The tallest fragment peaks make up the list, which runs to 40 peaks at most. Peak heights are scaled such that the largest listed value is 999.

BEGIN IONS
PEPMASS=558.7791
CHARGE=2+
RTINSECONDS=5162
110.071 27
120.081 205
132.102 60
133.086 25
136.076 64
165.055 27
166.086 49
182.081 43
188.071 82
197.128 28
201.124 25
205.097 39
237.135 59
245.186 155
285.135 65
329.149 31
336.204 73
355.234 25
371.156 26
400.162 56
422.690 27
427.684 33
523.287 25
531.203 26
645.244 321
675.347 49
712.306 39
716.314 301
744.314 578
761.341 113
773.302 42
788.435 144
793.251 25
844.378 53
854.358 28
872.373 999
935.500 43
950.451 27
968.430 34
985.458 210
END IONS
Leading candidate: FHDMGGVQLI
Probability: 99%
PTMs: none
Elemental formula: C50H77N13O14S
Mass error: +0.3 ppm
Matched intensity: 74%
Bonds covered: 7 of 9
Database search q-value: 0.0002
Source protein: Dual E2 ubiquitin-conjugating enzyme/E3 ubiquitin-protein ligase BIRC6 (BIRC6, Q9NR09)
Observed mass: 1115.544 Da
Annotated peaks: 110.071 = imm. H; 120.081 = imm. F; 132.102 = y1; 245.186 = y2; 285.135 = b2; 355.234 = y3-H2O; 400.162 = b3; 427.684 = b8-H2O²⁺; 531.203 = b4; 645.244 = b6; 716.314 = a7; 744.314 = b7; 844.378 = a8; 854.358 = b8-H2O; 872.373 = b8; 968.430 = b9-NH3; 985.458 = b9

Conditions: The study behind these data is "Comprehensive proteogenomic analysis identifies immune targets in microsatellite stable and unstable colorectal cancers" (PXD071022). Organism of origin: Homo sapiens. Recorded for this sample: material: primary tumor tissue (colon); clinical group: colorectal adenocarcinoma; extract: HLA class I peptides (W6/32 immunoprecipitation). No digest: the peptides were measured without adding a protease. MS used: Orbitrap Ascend.